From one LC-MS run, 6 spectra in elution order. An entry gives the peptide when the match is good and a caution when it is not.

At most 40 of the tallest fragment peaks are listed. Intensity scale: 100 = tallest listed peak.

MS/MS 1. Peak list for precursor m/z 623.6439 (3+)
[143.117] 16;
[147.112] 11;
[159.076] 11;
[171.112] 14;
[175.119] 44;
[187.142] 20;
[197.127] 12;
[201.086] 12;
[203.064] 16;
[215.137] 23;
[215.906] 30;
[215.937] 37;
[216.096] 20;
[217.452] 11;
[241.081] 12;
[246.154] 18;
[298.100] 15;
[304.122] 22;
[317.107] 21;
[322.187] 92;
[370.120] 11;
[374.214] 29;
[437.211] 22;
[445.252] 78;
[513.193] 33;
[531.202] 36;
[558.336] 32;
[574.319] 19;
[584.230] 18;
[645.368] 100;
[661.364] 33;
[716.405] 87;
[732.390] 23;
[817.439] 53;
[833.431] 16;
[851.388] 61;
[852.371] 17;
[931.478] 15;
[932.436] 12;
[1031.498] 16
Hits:
- RFTETTDPSTASSLQAR picked at isotope +1: very likely, 90%
Elemental formula: C77H126N24O30 | Protein: Dystonin (DST, A0AAA9SCC2) | Measured neutral mass: 1867.910 Da (M+1 peak)
Fragment ions: y1 = 175.12, y2 = 246.15, y3 = 374.21, y6 = 661.36, y7 = 732.39, y8 = 833.43, b7 = 851.39

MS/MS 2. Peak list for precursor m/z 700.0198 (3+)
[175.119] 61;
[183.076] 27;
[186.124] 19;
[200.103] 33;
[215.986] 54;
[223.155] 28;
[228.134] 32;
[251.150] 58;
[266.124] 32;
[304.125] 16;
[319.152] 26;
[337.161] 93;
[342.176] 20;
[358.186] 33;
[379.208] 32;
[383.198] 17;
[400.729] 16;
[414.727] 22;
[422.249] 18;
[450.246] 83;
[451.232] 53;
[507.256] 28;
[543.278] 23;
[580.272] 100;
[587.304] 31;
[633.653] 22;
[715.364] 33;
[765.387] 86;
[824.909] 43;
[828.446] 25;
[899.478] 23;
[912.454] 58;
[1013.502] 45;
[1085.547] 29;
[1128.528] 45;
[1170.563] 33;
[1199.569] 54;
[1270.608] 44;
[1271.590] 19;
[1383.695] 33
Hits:
- AQHLHQLAADTFK[Carbamidomethyl]EFER: likely, 75%
Measured neutral mass: 2097.038 Da
Fragment ions: y1 = 175.12, b2-NH3 = 183.08, b2 = 200.10, int. HL-CO = 223.16, int. HL = 251.15, int. QH = 266.12, b3-H2O = 319.15, b3 = 337.16, b6++ = 358.19, int. QHL = 379.21, y5++ = 383.20, b7++ = 414.73, a4 = 422.25, b4 = 450.25, y3 = 451.23, y7++ = 507.26, b10++ = 543.28, y4 = 580.27, b5 = 587.30, y15+++ = 633.65, b6 = 715.36, y5 = 765.39, y13++ = 824.91, b7 = 828.45, b8 = 899.48, y6 = 912.45, y7 = 1013.50, b10 = 1085.55, y8 = 1128.53, y9 = 1199.57, y10 = 1270.61, y11 = 1383.70

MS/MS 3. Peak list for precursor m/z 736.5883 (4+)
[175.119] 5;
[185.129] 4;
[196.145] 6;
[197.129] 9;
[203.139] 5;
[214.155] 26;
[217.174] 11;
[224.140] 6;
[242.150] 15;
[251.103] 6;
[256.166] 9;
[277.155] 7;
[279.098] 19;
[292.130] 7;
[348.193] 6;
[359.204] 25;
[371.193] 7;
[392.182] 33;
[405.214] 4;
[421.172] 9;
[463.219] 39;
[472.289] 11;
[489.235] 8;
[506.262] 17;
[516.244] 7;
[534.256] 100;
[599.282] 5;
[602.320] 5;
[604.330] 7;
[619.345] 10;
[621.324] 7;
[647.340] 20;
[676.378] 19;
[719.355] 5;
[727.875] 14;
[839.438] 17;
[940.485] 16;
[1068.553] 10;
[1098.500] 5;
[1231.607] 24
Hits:
- FERKDPMDDSFLEGEEENGLTLNEK picked at isotope +1: toss-up, 40%
- FERKDPMDDSFLEGEEEN[Deamidated]GLTLNEK: long shot, 15%
Measured neutral mass: 2942.324 Da (M+1 peak)
Fragment ions for the first candidate: y6++ = 359.20, y5 = 604.33

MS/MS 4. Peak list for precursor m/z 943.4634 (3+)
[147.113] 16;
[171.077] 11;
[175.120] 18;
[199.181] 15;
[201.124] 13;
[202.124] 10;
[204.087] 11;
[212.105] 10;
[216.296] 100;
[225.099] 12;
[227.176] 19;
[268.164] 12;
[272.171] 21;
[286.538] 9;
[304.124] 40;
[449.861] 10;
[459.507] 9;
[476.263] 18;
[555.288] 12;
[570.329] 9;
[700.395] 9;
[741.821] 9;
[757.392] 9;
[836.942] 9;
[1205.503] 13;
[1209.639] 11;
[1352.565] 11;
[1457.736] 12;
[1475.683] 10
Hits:
- GLPHAPPSPGPLSPGLFSSSMEEGPEPR picked at isotope +1: very likely, 90%
Elemental formula: C125H191N33O40S | Protein: SZT2 subunit of KICSTOR complex (SZT2, F1N2Q8) | Measured neutral mass: 2827.368 Da (M+1 peak)
Fragment ions: y1 = 175.12, b3 = 268.16, y2 = 272.17, b5 = 476.26, y5 = 555.29, b8 = 757.39, y11 = 1205.50, y12 = 1352.57

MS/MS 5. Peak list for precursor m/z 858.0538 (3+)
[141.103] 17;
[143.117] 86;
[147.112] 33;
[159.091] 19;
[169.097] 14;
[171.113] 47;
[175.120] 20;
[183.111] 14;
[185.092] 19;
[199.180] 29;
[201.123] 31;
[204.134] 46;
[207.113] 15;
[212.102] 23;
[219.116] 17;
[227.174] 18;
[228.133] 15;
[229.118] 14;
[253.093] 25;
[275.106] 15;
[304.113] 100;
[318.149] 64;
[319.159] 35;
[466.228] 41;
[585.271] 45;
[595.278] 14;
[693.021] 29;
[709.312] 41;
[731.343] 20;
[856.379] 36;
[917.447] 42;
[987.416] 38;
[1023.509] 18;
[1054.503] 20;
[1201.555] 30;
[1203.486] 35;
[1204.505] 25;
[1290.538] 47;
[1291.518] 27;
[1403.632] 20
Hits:
- AVM[Oxidation]VSHYIHDLSSEMFNEFDK[Carbamidomethyl]: toss-up, 50%
- AVM[Oxidation]VSHYIHDLSSEMFNEFD[Carbamidomethyl]K: long shot, 20%
Measured neutral mass: 2571.140 Da
Fragment ions for the first candidate: a2 = 143.12, b2 = 171.11, int. LS-H2O = 183.11, int. LS = 201.12, y1 = 204.13, int. DL = 229.12, int. HD = 253.09, int. SSE = 304.11, b3 = 318.15, y2 = 319.16, y3 = 466.23, b10++ = 585.27, y4 = 595.28, y5 = 709.31, y6 = 856.38, b8 = 917.45, y7 = 987.42, b9 = 1054.50, y9 = 1203.49, y10 = 1290.54, y11 = 1403.63

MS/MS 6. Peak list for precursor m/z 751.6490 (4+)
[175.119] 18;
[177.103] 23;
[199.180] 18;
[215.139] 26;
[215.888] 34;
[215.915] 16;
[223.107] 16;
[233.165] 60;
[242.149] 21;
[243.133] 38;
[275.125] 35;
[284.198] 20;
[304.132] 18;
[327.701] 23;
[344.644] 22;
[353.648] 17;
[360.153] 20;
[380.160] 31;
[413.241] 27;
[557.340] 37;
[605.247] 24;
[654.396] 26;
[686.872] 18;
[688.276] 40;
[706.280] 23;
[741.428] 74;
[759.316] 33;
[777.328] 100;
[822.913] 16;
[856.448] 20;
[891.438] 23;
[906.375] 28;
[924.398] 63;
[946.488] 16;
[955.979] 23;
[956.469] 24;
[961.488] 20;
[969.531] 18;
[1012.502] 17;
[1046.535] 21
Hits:
- GLIEIISNAAEYENIPIRHHEDSLLR picked at isotope +1: toss-up, 60%
Measured neutral mass: 3002.567 Da (M+1 peak)
Fragment ions: y1 = 175.12, b3 = 284.20, b4 = 413.24, y11++ = 686.87, y14-NH3++ = 856.45, y15++ = 946.49, y17++ = 1046.54

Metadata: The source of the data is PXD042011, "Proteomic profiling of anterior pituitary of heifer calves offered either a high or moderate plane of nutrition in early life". Species sampled: Bos taurus. Recorded for this sample: material: anterior pituitary; time: 21 weeks of age. Enzyme used for proteolysis: trypsin. For these measurements the instrument was Q Exactive HF and fragmentation was done by HCD.